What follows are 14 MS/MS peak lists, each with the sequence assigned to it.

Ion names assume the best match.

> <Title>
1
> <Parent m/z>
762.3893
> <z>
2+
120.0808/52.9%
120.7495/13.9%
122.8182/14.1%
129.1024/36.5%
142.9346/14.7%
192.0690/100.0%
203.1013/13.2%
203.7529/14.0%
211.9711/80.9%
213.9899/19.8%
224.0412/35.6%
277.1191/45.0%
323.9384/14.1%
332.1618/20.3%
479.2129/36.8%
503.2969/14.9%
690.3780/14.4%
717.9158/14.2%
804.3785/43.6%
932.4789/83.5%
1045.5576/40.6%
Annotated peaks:
immonium F	120.0808
b2	203.1013
int FE	277.1191
b3-H2O	332.1618
b4	479.2129
y4	503.2969
y7	804.3785
y8	932.4789
y9	1045.5576
Possible identities:
* TTFEIKDGETVQR, probability 0.90
Elemental formula: C65H106N18O24 | Matched intensity: 48% | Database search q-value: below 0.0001 | Taxon: Bacillus subtilis | Neutral mass: 1522.764 Da | Residues whose order the peaks leave open: F3-E4, D7-E9, T10-R13

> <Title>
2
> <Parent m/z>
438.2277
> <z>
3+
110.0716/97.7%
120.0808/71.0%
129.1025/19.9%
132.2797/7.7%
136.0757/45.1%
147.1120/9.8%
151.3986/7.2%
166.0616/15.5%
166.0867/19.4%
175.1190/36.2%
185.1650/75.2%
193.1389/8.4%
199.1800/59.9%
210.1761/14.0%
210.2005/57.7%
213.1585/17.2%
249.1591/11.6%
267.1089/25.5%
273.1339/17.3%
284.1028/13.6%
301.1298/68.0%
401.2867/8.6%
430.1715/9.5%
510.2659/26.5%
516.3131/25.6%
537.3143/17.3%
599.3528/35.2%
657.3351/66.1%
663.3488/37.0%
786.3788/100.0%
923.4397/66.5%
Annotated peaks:
immonium H	110.0716
immonium F	120.0808
immonium Y	136.0757
y1	175.1190
a2	199.1800
int HE	267.1089
int YH-CO	273.1339
int YH	301.1298
int YHE	430.1715
y4	510.2659
y5	657.3351
y6	786.3788
y7	923.4397
Possible identities:
* LLYHEFSTFR, probability 0.99
Elemental formula: C63H89N15O16 | Matched intensity: 63% | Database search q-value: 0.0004 | Taxon: Bacillus subtilis | Neutral mass: 1311.661 Da | Residues whose order the peaks leave open: L1-Y3, S7-F9

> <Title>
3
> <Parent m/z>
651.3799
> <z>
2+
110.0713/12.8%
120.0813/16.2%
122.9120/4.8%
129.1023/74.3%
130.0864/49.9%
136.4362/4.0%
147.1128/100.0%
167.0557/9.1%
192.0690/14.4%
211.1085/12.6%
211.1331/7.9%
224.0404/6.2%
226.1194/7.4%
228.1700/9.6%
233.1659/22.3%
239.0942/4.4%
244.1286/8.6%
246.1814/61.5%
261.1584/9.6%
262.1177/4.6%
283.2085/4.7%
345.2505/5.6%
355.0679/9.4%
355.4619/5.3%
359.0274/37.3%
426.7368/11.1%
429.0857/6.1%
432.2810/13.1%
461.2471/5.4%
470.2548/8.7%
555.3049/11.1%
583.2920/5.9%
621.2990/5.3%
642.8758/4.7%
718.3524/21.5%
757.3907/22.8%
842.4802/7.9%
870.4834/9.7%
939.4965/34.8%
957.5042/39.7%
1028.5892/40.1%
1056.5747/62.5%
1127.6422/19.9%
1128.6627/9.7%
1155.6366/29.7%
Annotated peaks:
y1-H2O	129.1023
y1-NH3	130.0864
y1	147.1128
y2-H2O	228.1700
y2	246.1814
y3	345.2505
b9-H2O++	426.7368
y4	432.2810
b10-H2O++	470.2548
precursor-NH3++	642.8758
b8	757.3907
a9	842.4802
b9	870.4834
b10-H2O	939.4965
b10	957.5042
a11	1028.5892
b11	1056.5747
y12-H2O	1127.6422
b12	1155.6366
Possible identities:
* RAVGTNGTLSVVK, probability 0.90
Elemental formula: C55H100N18O18 | Matched intensity: 69% | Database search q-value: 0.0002 | Taxon: Bacillus subtilis | Neutral mass: 1300.745 Da | Residues whose order the peaks leave open: R1-T8

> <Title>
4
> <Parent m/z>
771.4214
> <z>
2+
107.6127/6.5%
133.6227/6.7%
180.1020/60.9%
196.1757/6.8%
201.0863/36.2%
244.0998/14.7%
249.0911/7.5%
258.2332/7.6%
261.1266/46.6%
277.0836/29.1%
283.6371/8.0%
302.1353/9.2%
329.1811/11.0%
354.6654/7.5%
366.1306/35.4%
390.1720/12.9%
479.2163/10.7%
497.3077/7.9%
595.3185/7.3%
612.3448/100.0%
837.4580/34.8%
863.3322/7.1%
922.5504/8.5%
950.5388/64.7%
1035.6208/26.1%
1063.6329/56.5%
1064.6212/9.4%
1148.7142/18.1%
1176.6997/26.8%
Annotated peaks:
y2-H2O	201.0863
int M[Oxidation]E-CO	249.0911
int LM[Oxidation]	261.1266
int M[Oxidation]E	277.0836
y3-CH4SO	302.1353
y3	366.1306
y4	479.2163
b5-NH3	595.3185
b5	612.3448
b7	837.4580
a8	922.5504
b8	950.5388
b9	1063.6329
a10	1148.7142
b10	1176.6997
Possible identities:
* RLLNDPQLILM[Oxidation]EA, probability 0.90
Elemental formula: C67H116N18O21S | Matched intensity: 72% | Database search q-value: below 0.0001 | Taxon: Bacillus subtilis | Neutral mass: 1540.828 Da | Residues whose order the peaks leave open: R1-D5, P6-Q7, M11-A13

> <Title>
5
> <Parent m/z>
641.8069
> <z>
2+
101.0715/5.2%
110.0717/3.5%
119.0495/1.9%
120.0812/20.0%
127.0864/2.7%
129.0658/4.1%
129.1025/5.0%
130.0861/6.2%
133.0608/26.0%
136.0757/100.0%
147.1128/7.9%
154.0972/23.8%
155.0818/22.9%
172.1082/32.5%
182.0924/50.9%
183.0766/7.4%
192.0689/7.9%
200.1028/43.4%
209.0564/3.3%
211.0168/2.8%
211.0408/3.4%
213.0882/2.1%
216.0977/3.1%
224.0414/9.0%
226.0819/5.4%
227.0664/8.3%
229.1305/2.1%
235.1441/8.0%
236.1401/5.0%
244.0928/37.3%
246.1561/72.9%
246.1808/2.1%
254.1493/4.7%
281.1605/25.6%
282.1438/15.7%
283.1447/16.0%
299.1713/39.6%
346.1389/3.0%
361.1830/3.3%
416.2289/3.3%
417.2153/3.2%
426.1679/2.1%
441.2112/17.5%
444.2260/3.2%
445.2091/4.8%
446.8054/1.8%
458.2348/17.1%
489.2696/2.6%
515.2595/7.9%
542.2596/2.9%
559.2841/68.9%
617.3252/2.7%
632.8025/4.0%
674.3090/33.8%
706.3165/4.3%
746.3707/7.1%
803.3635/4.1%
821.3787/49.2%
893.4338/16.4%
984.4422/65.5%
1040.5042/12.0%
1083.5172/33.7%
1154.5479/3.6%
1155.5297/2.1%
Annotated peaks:
a1	101.0715
y1-H2O	129.1025
y1-NH3	130.0861
immonium Y	136.0757
y1	147.1128
a2	172.1082
b2-H2O	182.0924
b2-NH3	183.0766
b2	200.1028
b3-H2O	281.1605
b3-NH3	282.1438
b3	299.1713
y9++	542.2596
precursor-H2O++	632.8025
y8	984.4422
y9	1083.5172
y10	1154.5479
Possible identities:
* QAVKDAC[+71.0371]DAYK, probability 0.90
Taxon: Bacillus subtilis | Neutral mass: 1281.599 Da

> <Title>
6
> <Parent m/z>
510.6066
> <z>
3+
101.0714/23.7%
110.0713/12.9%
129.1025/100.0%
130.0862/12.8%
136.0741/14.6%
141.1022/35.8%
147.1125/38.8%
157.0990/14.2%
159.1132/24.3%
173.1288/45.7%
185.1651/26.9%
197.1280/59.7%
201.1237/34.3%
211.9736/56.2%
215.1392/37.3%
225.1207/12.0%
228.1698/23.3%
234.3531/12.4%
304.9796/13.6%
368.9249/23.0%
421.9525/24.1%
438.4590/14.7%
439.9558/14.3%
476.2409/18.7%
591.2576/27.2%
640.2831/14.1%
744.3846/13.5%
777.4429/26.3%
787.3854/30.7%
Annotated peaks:
y1-H2O	129.1025
y1-NH3	130.0862
y1	147.1125
a2	173.1288
b2	201.1237
y4	476.2409
y5	591.2576
y7	787.3854
Possible identities:
* LSSVVKEPVDAEEK, probability 0.90
Elemental formula: C66H112N16O25 | Matched intensity: 38% | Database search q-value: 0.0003 | Taxon: Bacillus subtilis | Neutral mass: 1528.798 Da | Residues whose order the peaks leave open: L1-S2, S3-E7, P8-V9, A11-E13

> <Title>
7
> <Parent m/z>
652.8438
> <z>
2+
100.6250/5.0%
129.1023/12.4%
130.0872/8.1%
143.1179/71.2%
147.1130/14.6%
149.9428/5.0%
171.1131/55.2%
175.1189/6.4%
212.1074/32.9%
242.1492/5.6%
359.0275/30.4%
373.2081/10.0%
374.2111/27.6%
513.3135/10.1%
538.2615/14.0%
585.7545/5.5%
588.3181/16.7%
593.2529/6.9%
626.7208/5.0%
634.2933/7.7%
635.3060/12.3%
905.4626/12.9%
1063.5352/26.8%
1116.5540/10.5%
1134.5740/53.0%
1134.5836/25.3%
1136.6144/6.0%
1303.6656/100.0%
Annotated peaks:
y1-H2O	129.1023
y1-NH3	130.0872
a2	143.1179
y1	147.1130
b2	171.1131
b3	242.1492
y8	905.4626
y10	1063.5352
y11-H2O	1116.5540
y11	1134.5740
Possible identities:
* AVAGTSTRPTTDK, probability 0.90
Elemental formula: C53H93N17O21 | Matched intensity: 45% | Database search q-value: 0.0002 | Taxon: Bacillus subtilis | Neutral mass: 1303.673 Da | Residues whose order the peaks leave open: A1-V2, G4-T5, S6-D12

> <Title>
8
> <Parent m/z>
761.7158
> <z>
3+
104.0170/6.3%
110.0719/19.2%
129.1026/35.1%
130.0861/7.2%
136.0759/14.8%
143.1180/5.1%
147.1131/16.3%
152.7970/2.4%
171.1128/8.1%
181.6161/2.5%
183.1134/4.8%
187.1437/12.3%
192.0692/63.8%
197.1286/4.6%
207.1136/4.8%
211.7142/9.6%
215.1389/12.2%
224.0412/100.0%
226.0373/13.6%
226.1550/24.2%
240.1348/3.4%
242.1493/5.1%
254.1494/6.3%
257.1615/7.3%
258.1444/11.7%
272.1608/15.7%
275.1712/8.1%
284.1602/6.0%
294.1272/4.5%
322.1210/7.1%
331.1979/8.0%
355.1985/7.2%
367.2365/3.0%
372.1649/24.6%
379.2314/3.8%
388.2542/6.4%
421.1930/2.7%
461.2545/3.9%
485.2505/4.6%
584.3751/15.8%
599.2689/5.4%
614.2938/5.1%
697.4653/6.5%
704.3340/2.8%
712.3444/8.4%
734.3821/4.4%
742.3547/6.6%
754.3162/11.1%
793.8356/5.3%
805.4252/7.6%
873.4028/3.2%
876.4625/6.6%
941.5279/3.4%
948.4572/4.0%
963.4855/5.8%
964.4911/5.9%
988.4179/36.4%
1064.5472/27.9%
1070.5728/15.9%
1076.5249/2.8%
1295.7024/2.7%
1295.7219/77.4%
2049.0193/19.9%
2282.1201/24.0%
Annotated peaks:
immonium H	110.0719
y1-H2O	129.1026
y1-NH3	130.0861
immonium Y	136.0759
y1	147.1131
a2	207.1136
y2-H2O	257.1615
y2-NH3	258.1444
y2	275.1712
int PKE	355.1985
b3	372.1649
y3	388.2542
b4	485.2505
y5	584.3751
int PKEED	599.2689
b5	614.2938
y6	697.4653
b6	742.3547
b13++	793.8356
b7	873.4028
y8	941.5279
b16++	948.4572
b8	988.4179
y9	1070.5728
y11	1295.7219
y17	2049.0193
Possible identities:
* YAHLEQMDPKEEDIPVLQK, probability 0.99
Elemental formula: C101H159N25O33S | Matched intensity: 45% | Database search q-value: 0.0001 | Taxon: Bacillus subtilis | Neutral mass: 2282.126 Da | Residues whose order the peaks leave open: Y1-A2, P9-K10, E12-D13, P15-V16

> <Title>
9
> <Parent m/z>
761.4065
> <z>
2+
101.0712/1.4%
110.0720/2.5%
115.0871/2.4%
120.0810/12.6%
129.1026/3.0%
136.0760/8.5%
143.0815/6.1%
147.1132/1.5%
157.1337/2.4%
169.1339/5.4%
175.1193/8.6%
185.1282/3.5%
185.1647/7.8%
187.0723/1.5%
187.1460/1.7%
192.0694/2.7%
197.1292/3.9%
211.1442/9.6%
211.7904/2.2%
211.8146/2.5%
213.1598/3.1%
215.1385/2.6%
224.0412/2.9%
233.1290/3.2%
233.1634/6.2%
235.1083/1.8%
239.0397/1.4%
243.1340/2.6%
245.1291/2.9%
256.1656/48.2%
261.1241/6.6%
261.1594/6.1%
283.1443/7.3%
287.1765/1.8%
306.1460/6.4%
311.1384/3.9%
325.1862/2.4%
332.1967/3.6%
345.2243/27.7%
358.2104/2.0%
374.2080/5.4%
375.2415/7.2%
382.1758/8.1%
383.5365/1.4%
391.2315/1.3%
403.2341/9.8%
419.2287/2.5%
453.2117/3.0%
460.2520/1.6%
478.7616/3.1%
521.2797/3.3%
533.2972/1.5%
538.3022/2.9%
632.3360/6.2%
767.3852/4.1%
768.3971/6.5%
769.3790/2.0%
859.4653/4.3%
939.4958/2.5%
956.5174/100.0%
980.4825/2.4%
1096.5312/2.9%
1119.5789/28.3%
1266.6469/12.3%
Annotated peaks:
immonium Q	101.0712
a2	115.0871
immonium F	120.0810
immonium Y	136.0760
b2	143.0815
int AL-CO	157.1337
int PV-CO	169.1339
y1	175.1193
int AL	185.1282
int AD	187.0723
int PV	197.1292
int YP-CO	233.1290
int LF-CO	233.1634
b3	256.1656
int YP	261.1241
int LF	261.1594
int FY-CO	283.1443
int FY	311.1384
int PVQ	325.1862
int ALF	332.1967
y3	345.2243
a4	375.2415
b4	403.2341
y4	460.2520
y9++	478.7616
int LFYP	521.2797
y6	632.3360
y8	859.4653
y9-NH3	939.4958
y9	956.5174
y10	1119.5789
y11	1266.6469
Possible identities:
* AALFYPVQTADGIR, probability 0.99
Elemental formula: C70H108N18O20 | Matched intensity: 77% | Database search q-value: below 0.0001 | Taxon: Bacillus subtilis | Neutral mass: 1520.798 Da | Residues whose order the peaks leave open: V7-Q8, T9-A10, G12-I13

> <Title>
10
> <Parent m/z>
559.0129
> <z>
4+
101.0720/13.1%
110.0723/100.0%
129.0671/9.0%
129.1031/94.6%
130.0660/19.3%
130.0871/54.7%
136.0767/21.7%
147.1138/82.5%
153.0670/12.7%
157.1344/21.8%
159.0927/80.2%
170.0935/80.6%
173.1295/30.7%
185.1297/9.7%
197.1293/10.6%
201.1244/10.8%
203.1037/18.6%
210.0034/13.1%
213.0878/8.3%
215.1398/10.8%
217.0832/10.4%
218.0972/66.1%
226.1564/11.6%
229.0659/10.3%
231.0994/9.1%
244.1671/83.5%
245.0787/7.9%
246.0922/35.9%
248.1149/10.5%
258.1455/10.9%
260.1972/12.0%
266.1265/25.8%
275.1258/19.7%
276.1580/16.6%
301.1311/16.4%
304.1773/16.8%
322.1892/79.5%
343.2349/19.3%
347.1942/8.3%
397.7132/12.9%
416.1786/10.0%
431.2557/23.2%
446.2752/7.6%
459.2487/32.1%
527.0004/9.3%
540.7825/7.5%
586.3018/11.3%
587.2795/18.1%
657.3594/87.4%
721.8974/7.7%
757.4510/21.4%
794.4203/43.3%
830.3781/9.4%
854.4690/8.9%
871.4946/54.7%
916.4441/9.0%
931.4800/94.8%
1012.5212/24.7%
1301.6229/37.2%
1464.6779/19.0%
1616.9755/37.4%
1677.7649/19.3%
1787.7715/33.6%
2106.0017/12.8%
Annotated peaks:
a2	101.0720
immonium H	110.0723
b2	129.0671
y1-H2O	129.1031
y1-NH3	130.0871
immonium Y	136.0767
y1	147.1138
immonium W	159.0927
b3-H2O	248.1149
y2	260.1972
b3	266.1265
y3	446.2752
y16++++	527.0004
y13-NH3++	830.3781
y10	1301.6229
y11	1464.6779
b15	1787.7715
Possible identities:
* GAHYKPDYPERNDDEWLK, probability 0.90
Elemental formula: C100H141N27O32 | Matched intensity: 34% | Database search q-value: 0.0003 | Taxon: Bacillus subtilis | Neutral mass: 2232.022 Da | Residues whose order the peaks leave open: G1-A2, Y4-D7, P9-E15

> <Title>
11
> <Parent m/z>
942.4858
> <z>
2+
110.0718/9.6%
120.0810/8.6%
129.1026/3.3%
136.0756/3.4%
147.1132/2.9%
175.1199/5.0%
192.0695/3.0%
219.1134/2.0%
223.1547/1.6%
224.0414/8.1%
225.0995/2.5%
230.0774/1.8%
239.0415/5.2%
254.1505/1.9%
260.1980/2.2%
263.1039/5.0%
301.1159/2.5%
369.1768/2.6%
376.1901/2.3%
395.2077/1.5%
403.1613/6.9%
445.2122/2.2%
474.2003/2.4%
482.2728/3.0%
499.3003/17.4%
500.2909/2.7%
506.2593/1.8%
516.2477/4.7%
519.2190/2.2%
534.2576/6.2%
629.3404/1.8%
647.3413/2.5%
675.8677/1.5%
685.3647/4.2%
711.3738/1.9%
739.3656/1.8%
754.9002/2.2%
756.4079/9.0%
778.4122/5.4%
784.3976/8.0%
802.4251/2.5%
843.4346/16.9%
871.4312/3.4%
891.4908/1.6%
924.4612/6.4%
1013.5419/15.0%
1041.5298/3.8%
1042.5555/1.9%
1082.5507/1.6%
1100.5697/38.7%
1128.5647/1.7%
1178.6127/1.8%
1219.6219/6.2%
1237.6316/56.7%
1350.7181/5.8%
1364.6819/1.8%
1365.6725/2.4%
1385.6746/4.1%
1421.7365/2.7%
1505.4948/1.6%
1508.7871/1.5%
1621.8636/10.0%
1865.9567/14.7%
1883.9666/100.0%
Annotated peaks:
immonium H	110.0718
immonium F	120.0810
y1	175.1199
int HS	225.0995
b2	263.1039
b3	376.1901
int HSAV	395.2077
b4-H2O	445.2122
y4-NH3	482.2728
y4	499.3003
a5	506.2593
b5-H2O	516.2477
b5	534.2576
b6-H2O	629.3404
b6	647.3413
y13++	675.8677
y6	685.3647
y14++	711.3738
y7-NH3	739.3656
y15++	754.9002
y7	756.4079
b7	784.3976
y16-H2O++	802.4251
y8	843.4346
b8	871.4312
b9-H2O	924.4612
y10	1013.5419
b10	1041.5298
y11-H2O	1082.5507
y11	1100.5697
b11	1128.5647
y12-H2O	1219.6219
y12	1237.6316
y13	1350.7181
b14	1385.6746
y14	1421.7365
y15	1508.7871
y16	1621.8636
precursor	1883.9666
Possible identities:
* FDLSALHSAVSAGEPLNR, probability 0.99
Elemental formula: C82H130N24O27 | Matched intensity: 82% | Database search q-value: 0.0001 | Taxon: Bacillus subtilis | Neutral mass: 1882.957 Da | Residues whose order the peaks leave open: F1-D2, A9-V10, G13-E14, P15-N17

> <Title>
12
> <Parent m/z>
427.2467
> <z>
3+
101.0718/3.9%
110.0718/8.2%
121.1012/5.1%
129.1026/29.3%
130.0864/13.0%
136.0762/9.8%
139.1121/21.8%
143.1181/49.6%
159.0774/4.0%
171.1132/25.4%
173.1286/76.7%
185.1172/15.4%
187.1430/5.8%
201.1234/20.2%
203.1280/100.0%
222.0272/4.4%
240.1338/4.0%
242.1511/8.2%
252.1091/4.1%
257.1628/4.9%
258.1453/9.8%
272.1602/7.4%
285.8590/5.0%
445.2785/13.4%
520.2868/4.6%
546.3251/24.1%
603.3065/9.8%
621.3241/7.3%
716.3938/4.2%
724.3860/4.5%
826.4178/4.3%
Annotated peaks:
immonium Q	101.0718
y1-H2O	129.1026
y1-NH3	130.0864
immonium Y	136.0762
b3++	203.1280
y2-H2O	257.1628
y2-NH3	258.1453
int ITG	272.1602
y4	445.2785
b4	520.2868
y5	546.3251
b5-H2O	603.3065
b5	621.3241
b6-H2O	716.3938
Possible identities:
* KLYDTITGIQK, probability 0.99
Elemental formula: C58H98N14O18 | Matched intensity: 48% | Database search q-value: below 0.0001 | Taxon: Bacillus subtilis | Neutral mass: 1278.718 Da | Residues whose order the peaks leave open: K1-Y3, G8-K11

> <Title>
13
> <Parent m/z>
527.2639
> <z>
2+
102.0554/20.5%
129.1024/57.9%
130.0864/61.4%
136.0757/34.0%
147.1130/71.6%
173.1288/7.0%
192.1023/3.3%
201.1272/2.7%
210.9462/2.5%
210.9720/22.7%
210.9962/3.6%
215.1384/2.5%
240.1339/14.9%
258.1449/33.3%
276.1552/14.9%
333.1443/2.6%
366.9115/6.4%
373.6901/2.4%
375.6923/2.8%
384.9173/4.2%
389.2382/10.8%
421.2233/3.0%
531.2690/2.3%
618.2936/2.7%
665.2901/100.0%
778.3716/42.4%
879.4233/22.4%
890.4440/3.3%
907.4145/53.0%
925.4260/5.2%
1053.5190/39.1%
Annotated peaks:
immonium E	102.0554
y1-H2O	129.1024
y1-NH3	130.0864
immonium Y	136.0757
y1	147.1130
y2-H2O	258.1449
y2	276.1552
b5++	333.1443
y3	389.2382
b3	421.2233
b5	665.2901
b6	778.3716
a7	879.4233
y7	890.4440
b7	907.4145
precursor	1053.5190
Possible identities:
* YTREDIEK, probability 0.99
Elemental formula: C45H72N12O17 | Matched intensity: 87% | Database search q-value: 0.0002 | Taxon: Bacillus subtilis | Neutral mass: 1052.513 Da | Residues whose order the peaks leave open: T2-R3, E4-D5

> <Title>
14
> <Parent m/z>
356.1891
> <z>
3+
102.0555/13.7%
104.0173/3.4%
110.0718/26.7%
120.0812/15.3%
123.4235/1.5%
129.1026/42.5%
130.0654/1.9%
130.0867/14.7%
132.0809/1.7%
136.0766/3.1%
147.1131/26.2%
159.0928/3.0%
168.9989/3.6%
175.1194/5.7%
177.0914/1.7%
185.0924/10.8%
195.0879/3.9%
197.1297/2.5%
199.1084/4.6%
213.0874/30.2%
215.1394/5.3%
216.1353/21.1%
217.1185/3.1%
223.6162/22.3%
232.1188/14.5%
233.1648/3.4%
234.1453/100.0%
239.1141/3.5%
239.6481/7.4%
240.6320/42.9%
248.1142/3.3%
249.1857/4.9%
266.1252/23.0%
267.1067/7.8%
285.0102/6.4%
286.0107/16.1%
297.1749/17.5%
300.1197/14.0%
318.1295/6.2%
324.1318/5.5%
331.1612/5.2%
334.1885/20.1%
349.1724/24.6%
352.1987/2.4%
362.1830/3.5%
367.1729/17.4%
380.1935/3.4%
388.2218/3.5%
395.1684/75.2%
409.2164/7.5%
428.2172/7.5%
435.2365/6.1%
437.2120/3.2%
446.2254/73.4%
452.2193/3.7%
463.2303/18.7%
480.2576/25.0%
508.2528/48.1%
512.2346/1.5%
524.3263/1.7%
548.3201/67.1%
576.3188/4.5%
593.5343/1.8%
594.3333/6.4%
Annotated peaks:
immonium E	102.0555
immonium H	110.0718
y1-H2O	129.1026
y1-NH3	130.0867
y1	147.1131
int PD-CO	185.0924
int GH	195.0879
int PD	213.0874
y2-H2O	216.1353
y2-NH3	217.1185
y4++	223.6162
y2	234.1453
b3-H2O	248.1142
b3	266.1252
int PDS	300.1197
int GHE	324.1318
y3-H2O	331.1612
y3	349.1724
int HEI-H2O	362.1830
a4	367.1729
int HEI	380.1935
b4	395.1684
y4-H2O	428.2172
int GHEI	437.2120
y4	446.2254
a5	480.2576
b5	508.2528
Possible identities:
* AGHEIIPDSK, probability 0.99
Elemental formula: C46H75N13O16 | Matched intensity: 66% | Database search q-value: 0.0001 | Neutral mass: 1065.545 Da | Residues whose order the peaks leave open: A1-H3

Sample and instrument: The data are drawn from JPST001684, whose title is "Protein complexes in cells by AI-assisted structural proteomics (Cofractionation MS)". Sample organism: Bacillus subtilis subsp. subtilis str. 168. The study maps protein–protein interactions in Bacillus subtilis by combining in-cell crosslinking MS, co-fractionation MS and AlphaFold-Multimer structure prediction. In this co-fractionation dataset, lysates of cells crosslinked in vivo with DSSO and of untreated cells (three replicates each) were separated by size exclusion chromatography and fractions analysed by label-free LC-MS/MS to compare co-elution profiles. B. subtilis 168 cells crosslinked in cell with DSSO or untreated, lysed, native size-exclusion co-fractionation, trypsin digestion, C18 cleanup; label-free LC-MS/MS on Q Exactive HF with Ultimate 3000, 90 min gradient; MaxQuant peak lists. Proteolysis was carried out with trypsin.